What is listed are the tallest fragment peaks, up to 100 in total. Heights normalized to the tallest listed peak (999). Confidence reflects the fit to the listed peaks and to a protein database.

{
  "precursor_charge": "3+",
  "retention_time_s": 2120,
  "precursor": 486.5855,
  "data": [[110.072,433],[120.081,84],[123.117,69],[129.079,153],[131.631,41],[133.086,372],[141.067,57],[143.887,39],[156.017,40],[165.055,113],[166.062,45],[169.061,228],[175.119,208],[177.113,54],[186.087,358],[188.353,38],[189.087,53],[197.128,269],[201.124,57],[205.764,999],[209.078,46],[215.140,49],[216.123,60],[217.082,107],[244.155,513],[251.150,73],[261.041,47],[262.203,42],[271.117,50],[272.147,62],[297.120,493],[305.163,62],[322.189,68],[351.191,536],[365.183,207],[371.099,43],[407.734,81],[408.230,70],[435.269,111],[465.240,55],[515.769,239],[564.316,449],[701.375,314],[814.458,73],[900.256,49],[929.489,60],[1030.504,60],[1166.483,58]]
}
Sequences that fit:
  EGQITDIHEIFR [0.99]
Modified residues: none
Formula: C64H100N18O21
Monoisotopic mass: 1456.7310 Da
Precursor error: +2.5 ppm
Backbone bonds with an ion: 8 of 11
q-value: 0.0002
Protein: Small ribosomal subunit protein uS5 (rps5, Q8U017)
Organism: Pyrococcus furiosus
Observed mass: 1456.735 Da
Order taken from the database: E1-I4
Matched peaks: 110.072: imm H | 120.081: imm F | 169.061: b(2)-H2O | 175.119: y(1) | 186.087: int GQ | 189.087: int TD-CO | 197.128: int IT-H2O | 215.140: int IT | 217.082: int TD | 251.150: int IH | 297.120: b(3)-H2O | 305.163: y(2)-NH3 | 322.189: y(2) | 351.191: y(5)++ | 407.734: y(6)++ | 435.269: y(3) | 515.769: y(8)++ | 564.316: y(4) | 701.375: y(5) | 814.458: y(6) | 929.489: y(7)

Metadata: Sample species: Pyrococcus furiosus. Proteolysis: trypsin. Instrument: Q Exactive HF.